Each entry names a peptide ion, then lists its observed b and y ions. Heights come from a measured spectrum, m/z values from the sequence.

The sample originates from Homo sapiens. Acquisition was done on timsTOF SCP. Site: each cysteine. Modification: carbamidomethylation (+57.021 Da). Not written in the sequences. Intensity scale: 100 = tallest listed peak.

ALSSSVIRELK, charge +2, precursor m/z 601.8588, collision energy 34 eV
272.160	76	b3
359.193	90	b4
545.293	79	b6
545.341	73	y4
658.425	81	y5
757.493	81	y6
844.525	79	y7
931.557	67	y8
943.521	60	b9
1018.589	100	y9
1056.605	34	b10

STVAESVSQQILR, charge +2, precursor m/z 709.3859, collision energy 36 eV
288.155	84	b3
288.203	69	y2
359.193	51	b4
401.287	47	y3
488.235	59	b5
529.346	40	y4
575.267	57	b6
657.404	47	y5
674.336	51	b7
744.436	100	y6
761.368	36	b8
843.505	51	y7
930.537	53	y8
1059.579	42	y9
1130.569	27	b11
1130.616	32	y10

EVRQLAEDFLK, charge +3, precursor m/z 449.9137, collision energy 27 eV
385.219	100	b3
407.265	50	y3
513.278	86	b4
560.311	98	y9^2+
651.335	39	y5
697.399	48	b6
722.372	65	y6

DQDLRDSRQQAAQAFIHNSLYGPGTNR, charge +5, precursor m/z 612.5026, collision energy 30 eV
272.646	84	y5^2+
289.162	51	y2
301.156	37	y6^2+
359.120	33	b3
382.688	17	y7^2+
390.210	50	y3
447.231	100	y4
544.284	72	y5
601.305	53	y6
657.313	49	b11^2+
692.832	49	b12^2+
756.861	60	b13^2+
764.369	41	y7
773.892	60	y14^2+
792.380	57	b14^2+
922.456	55	b16^2+
964.485	5	y9
1078.528	45	y10

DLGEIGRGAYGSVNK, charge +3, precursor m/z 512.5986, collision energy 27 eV
360.224	38	y3
415.182	55	b4
504.278	65	y5
504.765	75	y10^2+
528.266	56	b5
561.307	98	y11^2+
625.828	94	y12^2+
654.339	100	y13^2+
667.341	34	y6
710.881	37	y14^2+
1008.522	52	y10

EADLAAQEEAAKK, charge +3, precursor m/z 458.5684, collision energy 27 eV
275.208	48	y2
346.245	48	y3
402.217	53	y7^2+
417.282	50	y4
429.198	15	b4
437.735	63	y8^2+
473.254	76	y9^2+
500.235	56	b5
529.796	78	y10^2+
546.325	50	y5
587.309	76	y11^2+
622.828	100	y12^2+
675.367	69	y6
803.426	46	y7
874.463	48	y8
945.500	28	y9

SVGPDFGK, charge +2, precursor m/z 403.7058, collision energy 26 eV
351.203	75	y3
456.209	75	b5
466.230	58	y4
563.282	57	y5
603.277	53	b6
620.304	100	y6
660.299	60	b7